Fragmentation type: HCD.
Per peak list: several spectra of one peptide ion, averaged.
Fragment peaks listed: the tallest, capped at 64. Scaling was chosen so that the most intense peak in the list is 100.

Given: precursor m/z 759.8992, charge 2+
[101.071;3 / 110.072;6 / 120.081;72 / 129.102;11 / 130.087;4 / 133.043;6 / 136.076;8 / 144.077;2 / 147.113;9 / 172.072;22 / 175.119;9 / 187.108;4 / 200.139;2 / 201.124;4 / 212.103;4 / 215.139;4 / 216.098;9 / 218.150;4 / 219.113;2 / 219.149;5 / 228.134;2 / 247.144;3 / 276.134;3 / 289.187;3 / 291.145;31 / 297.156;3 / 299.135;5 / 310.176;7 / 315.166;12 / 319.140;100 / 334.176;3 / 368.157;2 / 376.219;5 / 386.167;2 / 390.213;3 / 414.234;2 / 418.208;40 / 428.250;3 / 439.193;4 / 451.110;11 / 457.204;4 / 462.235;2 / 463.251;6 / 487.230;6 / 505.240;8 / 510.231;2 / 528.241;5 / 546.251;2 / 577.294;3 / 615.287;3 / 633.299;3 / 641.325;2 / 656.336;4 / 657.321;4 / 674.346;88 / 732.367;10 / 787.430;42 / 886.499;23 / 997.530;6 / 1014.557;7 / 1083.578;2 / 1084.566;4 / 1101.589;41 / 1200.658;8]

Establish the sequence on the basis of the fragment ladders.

Since the precursor at m/z 759.8992 has charge 2+, its neutral mass is 1517.784 Da.

y ladder as read from the C-terminus, with water plus a proton (19.018) as the base:
y1 147.113: +128.095 = K
y2 218.150: +71.037 = A
y3 289.187: +71.037 = A
y4 376.219: +87.032 = S
y5 463.251: +87.032 = S
y6 577.294: +114.043 = N
y7 674.346: +97.052 = P
y8 787.430: +113.084 = L/I
y9 886.499: +99.069 = V
y10 1014.557: +128.058 = Q
y11 1101.589: +87.032 = S
y12 1200.658: +99.069 = V
MH+ - last y ion: 318.13 = unidentified residues

b series, read from the N-terminus, beginning at a proton (1.007):
b2 172.072: +171.065 = a gap that could be G + N
b3 319.140: +147.068 = F
b4 418.208: +99.068 = V
b5 505.240: +87.032 = S
b6 633.299: +128.059 = Q
b7 732.367: +99.068 = V

These steps get as far as [gap 171.065]FVSQVLPNSSAAK, leaving the gaps open. Each L may be isoleucine.

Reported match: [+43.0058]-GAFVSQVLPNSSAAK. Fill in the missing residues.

The gap of 171.065 is [+43.0058]-GA, calculated 171.064.
Calculated mass 1517.784 Da; observed 1517.784 Da.

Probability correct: 99%
Annotation:
101.071 → Imm-Q
120.081 → Imm-F
129.102 → y1-H2O
130.087 → y1-NH3
144.077 → a2
147.113 → y1
172.072 → b2
187.108 → int. VS
200.139 → y2-H2O
201.124 → y2-NH3
212.103 → int. PN
216.098 → int. SQ
218.150 → y2
219.113 → int. AF
219.149 → int. FV-CO
228.134 → int. QV
247.144 → int. FV
289.187 → y3
291.145 → a3
297.156 → int. VSQ-H2O
299.135 → int. PNS
315.166 → int. VSQ
319.140 → b3
334.176 → int. FVS
376.219 → y4
386.167 → int. PNSS
390.213 → a4
414.234 → int. VSQV
418.208 → b4
428.250 → int. SQVL
457.204 → int. PNSSA
462.235 → int. FVSQ
463.251 → y5
487.230 → b5-H2O
505.240 → b5
528.241 → int. PNSSAA
577.294 → y6
615.287 → b6-H2O
633.299 → b6
656.336 → y7-H2O
657.321 → y7-NH3
674.346 → y7
732.367 → b7
787.430 → y8
886.499 → y9
997.530 → y10-NH3
1014.557 → y10
1083.578 → y11-H2O
1084.566 → y11-NH3
1101.589 → y11
1200.658 → y12